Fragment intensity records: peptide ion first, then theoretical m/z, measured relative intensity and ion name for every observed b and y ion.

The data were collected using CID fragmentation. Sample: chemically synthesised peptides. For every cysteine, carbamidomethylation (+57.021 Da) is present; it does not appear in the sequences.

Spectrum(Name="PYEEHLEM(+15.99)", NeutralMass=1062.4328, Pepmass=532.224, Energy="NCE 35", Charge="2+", masses=np.array([166.053, 261.123, 295.096, 328.637, 385.179, 390.166, 402.166, 408.180, 449.701, 519.209, 545.239, 656.267, 674.281, 769.352, 803.324, 898.394, 966.387]), heights=np.array([310, 90, 50, 10, 20, 50, 70, 90, 320, 40, 50, 160, 40, 220, 200, 999, 90]), assignment=["y1", "b2", "y2", "b5(2+)", "b6(2+)", "b3", "y6(2+)", "y3", "b7(2+)", "b4", "y4", "b5", "y5", "b6", "y6", "b7", "y7"])

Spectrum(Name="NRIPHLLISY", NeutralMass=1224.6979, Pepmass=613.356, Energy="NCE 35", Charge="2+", masses=np.array([269.113, 271.151, 309.677, 366.219, 382.197, 384.235, 422.761, 478.284, 479.303, 481.288, 495.281, 522.819, 556.335, 618.347, 731.431, 745.424, 842.477, 844.515, 955.561, 957.599]), heights=np.array([70, 40, 140, 400, 40, 90, 999, 10, 689, 20, 30, 330, 10, 80, 180, 10, 80, 200, 20, 60]), assignment=["y2", "b2", "b5(2+)", "b6(2+)", "y3", "b3", "b7(2+)", "y8(2+)", "b8(2+)", "b4", "y4", "b9(2+)", "y9(2+)", "b5", "b6", "y6", "y7", "b7", "y8", "b8"])

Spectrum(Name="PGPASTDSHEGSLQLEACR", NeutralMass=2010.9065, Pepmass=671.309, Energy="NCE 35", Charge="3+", masses=np.array([252.134, 268.118, 323.171, 324.660, 335.150, 388.690, 406.187, 410.203, 425.688, 445.232, 488.748, 490.209, 511.251, 517.258, 518.720, 535.229, 562.236, 581.780, 618.778, 626.278, 648.313, 650.309, 682.807, 693.825, 713.310, 739.350, 751.339, 776.372, 801.862, 803.871, 839.389, 845.378, 850.369, 880.897, 889.456, 919.405, 929.423, 957.934, 976.488, 979.412, 1033.510, 1036.433, 1123.465, 1162.552, 1236.549, 1386.643]), heights=np.array([35, 12, 94, 82, 71, 35, 270, 59, 82, 35, 47, 282, 188, 59, 117, 588, 259, 200, 200, 517, 975, 294, 470, 834, 47, 411, 153, 517, 188, 306, 129, 752, 153, 329, 223, 82, 858, 999, 117, 47, 376, 24, 47, 129, 47, 12]), assignment=["b3", "y4(2+)", "b4", "y5(2+)", "y2", "y6(2+)", "y3", "b5", "b9(2+)", "y7(2+)", "y8(2+)", "b10(2+)", "b6", "y9(2+)", "b11(2+)", "y4", "b12(2+)", "y10(2+)", "b13(2+)", "b7", "y5", "y11(2+)", "b14(2+)", "y12(2+)", "b8", "b15(2+)", "y13(2+)", "y6", "y14(2+)", "b16(2+)", "b17(2+)", "y15(2+)", "b9", "y16(2+)", "y7", "b18(2+)", "y17(2+)", "y18(2+)", "y8", "b10", "y9", "b11", "b12", "y10", "b13", "y12"])

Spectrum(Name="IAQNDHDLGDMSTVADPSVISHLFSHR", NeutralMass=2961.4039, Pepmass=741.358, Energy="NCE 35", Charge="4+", masses=np.array([312.178, 427.230, 442.230, 454.217, 482.728, 498.772, 522.279, 540.241, 546.278, 548.307, 555.962, 584.972, 591.823, 605.761, 628.653, 640.349, 649.278, 659.362, 666.995, 679.316, 686.002, 697.862, 699.801, 733.381, 749.336, 768.690, 782.915, 784.854, 794.343, 796.421, 806.385, 833.439, 842.368, 846.068, 855.408, 876.955, 883.453, 884.082, 890.894, 907.427, 926.768, 930.105, 934.410, 942.475, 950.447, 964.448, 996.537, 999.989, 1028.500, 1040.486, 1079.475, 1084.002, 1142.555, 1210.516, 1211.084, 1297.548]), heights=np.array([19, 37, 37, 37, 37, 19, 55, 204, 37, 37, 37, 74, 74, 296, 55, 574, 185, 55, 92, 55, 130, 444, 166, 999, 55, 74, 870, 204, 55, 55, 37, 777, 111, 74, 74, 647, 55, 92, 37, 130, 74, 111, 55, 148, 92, 55, 37, 130, 55, 37, 130, 37, 19, 92, 55, 19]), assignment=["y2", "b4", "y7(2+)", "b8(2+)", "b9(2+)", "y8(2+)", "y14(3+)", "b10(2+)", "y4", "y9(2+)", "y15(3+)", "y16(3+)", "y10(2+)", "b11(2+)", "y17(3+)", "y11(2+)", "b12(2+)", "y5", "y18(3+)", "b6", "y19(3+)", "y12(2+)", "b13(2+)", "y13(2+)", "b14(2+)", "b22(3+)", "y14(2+)", "b15(2+)", "b7", "y6", "b23(3+)", "y15(2+)", "b16(2+)", "y23(3+)", "b24(3+)", "y16(2+)", "y7", "y24(3+)", "b17(2+)", "b8", "y25(3+)", "b26(3+)", "b18(2+)", "y17(2+)", "y26(3+)", "b9", "y8", "y18(2+)", "y19(2+)", "b20(2+)", "b10", "b21(2+)", "y21(2+)", "b11", "y22(2+)", "b12"])

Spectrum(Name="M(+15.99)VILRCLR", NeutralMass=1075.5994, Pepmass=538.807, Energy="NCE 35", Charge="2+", masses=np.array([175.119, 247.111, 288.203, 302.671, 315.194, 359.213, 360.195, 395.209, 415.755, 448.234, 451.751, 465.289, 473.279, 604.335, 629.380, 717.419, 789.411, 830.503, 902.495, 929.571]), heights=np.array([726, 309, 218, 54, 36, 109, 836, 109, 236, 726, 145, 345, 218, 145, 164, 145, 218, 109, 999, 73]), assignment=["y1", "b2", "y2", "y4(2+)", "b5(2+)", "y5(2+)", "b3", "b6(2+)", "y6(2+)", "y3", "b7(2+)", "y7(2+)", "b4", "y4", "b5", "y5", "b6", "y6", "b7", "y7"])

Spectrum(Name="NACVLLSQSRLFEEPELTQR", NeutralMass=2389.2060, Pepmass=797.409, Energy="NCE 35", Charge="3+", masses=np.array([303.178, 346.118, 372.206, 404.225, 436.727, 445.186, 501.249, 517.309, 558.270, 565.293, 574.783, 621.835, 631.325, 646.352, 671.354, 695.369, 709.375, 743.405, 752.891, 758.387, 759.890, 816.921, 824.412, 860.437, 872.447, 886.445, 916.979, 937.459, 973.477, 994.001, 1001.490, 1023.055, 1044.525, 1103.070, 1108.554, 1129.578, 1148.558, 1242.662, 1261.642, 1389.731, 1518.773, 1647.816]), heights=np.array([46, 57, 126, 46, 23, 80, 23, 80, 115, 379, 80, 241, 92, 80, 149, 413, 126, 999, 241, 161, 425, 172, 459, 402, 344, 103, 436, 57, 597, 103, 436, 344, 69, 161, 57, 126, 115, 115, 80, 57, 23, 46]), assignment=["y2", "b3", "y6(2+)", "y3", "y7(2+)", "b4", "y8(2+)", "y4", "b5", "b10(2+)", "y9(2+)", "b11(2+)", "y10(2+)", "y5", "b6", "b12(2+)", "y11(2+)", "y6", "y12(2+)", "b7", "b13(2+)", "y13(2+)", "b14(2+)", "y14(2+)", "y7", "b8", "y15(2+)", "b16(2+)", "b9", "b17(2+)", "y8", "y17(2+)", "b18(2+)", "y18(2+)", "b19(2+)", "b10", "y9", "b11", "y10", "b12", "b13", "b14"])

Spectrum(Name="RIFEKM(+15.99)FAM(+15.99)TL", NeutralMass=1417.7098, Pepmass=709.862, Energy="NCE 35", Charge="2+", masses=np.array([233.150, 270.192, 380.185, 417.261, 451.222, 484.755, 520.273, 546.303, 593.791, 598.291, 631.812, 644.315, 674.398, 745.326, 821.434, 873.421, 968.502, 1002.463, 1039.539, 1149.532, 1186.575, 1262.616]), heights=np.array([74, 111, 148, 370, 74, 111, 148, 999, 666, 259, 74, 666, 814, 222, 407, 333, 333, 37, 629, 37, 111, 74]), assignment=["y2", "b2", "y3", "b3", "y4", "b7(2+)", "b8(2+)", "b4", "b9(2+)", "y5", "y10(2+)", "b10(2+)", "b5", "y6", "b6", "y7", "b7", "y8", "b8", "y9", "b9", "y10"])

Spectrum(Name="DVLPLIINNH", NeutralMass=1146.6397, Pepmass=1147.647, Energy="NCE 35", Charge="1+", masses=np.array([384.163, 425.239, 497.247, 538.324, 610.331, 651.408, 723.415, 764.492, 820.468, 878.535, 933.552, 992.578, 1032.620]), heights=np.array([110, 20, 260, 80, 140, 250, 20, 160, 999, 80, 300, 170, 260]), assignment=["y3", "b4", "y4", "b5", "y5", "b6", "y6", "b7", "y7", "b8", "y8", "b9", "y9"])

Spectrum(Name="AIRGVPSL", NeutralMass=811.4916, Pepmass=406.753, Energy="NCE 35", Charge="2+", masses=np.array([132.102, 185.128, 219.134, 297.690, 316.187, 341.230, 398.251, 497.319, 594.372, 628.378, 681.404]), heights=np.array([50, 40, 20, 170, 809, 160, 999, 909, 10, 30, 210]), assignment=["y1", "b2", "y2", "b6(2+)", "y3", "b3", "b4", "b5", "b6", "y6", "b7"])